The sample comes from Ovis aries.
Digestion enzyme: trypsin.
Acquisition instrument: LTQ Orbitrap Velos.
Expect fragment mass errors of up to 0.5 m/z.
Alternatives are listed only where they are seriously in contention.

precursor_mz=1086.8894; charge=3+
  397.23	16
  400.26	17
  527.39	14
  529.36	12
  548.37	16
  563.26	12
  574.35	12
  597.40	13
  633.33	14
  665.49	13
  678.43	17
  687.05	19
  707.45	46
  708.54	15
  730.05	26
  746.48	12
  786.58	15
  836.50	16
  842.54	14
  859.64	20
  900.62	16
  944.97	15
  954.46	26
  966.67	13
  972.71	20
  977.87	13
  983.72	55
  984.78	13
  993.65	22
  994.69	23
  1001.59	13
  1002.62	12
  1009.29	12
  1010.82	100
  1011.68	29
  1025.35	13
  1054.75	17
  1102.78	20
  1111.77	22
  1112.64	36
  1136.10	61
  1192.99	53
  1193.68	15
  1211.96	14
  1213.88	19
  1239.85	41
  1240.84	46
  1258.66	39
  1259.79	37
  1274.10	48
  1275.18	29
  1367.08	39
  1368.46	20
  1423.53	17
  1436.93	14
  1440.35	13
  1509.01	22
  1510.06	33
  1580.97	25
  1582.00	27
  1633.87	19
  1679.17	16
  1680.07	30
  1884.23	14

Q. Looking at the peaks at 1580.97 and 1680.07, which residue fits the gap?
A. The peaks are 99.10 apart, matching valine (V) with residue mass 99.07.

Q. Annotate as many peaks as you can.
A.
- y3, 400.26
- y4, 563.26
- y6, 707.45
- y7, 836.50
- y8, 983.72
- y9, 1111.77
- y10, 1258.66
- y12, 1509.01
- y14, 1679.17
- y17++, 1010.82
- y21++, 1274.10
- y23++, 1367.08
- b5, 527.39
- b10, 1102.78
- b11, 1239.85
- b14, 1580.97
- b15, 1680.07
- b17++, 944.97
- y8-NH3, 966.67
- b6-NH3, 597.40
- b8-NH3, 859.64
- b9-NH3, 972.71
- y6 M+1, 708.54
- y8 M+1, 984.78
- y10 M+1, 1259.79
- b14 M+1, 1582.00

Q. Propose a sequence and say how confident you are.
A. LGNLESVYIIHPEDVAHLFKFEGSYPQR
P(correct): 0.99

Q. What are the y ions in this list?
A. y3, y4, y6, y7, y8, y9, y10, y12, y14, y17, y21 and y23.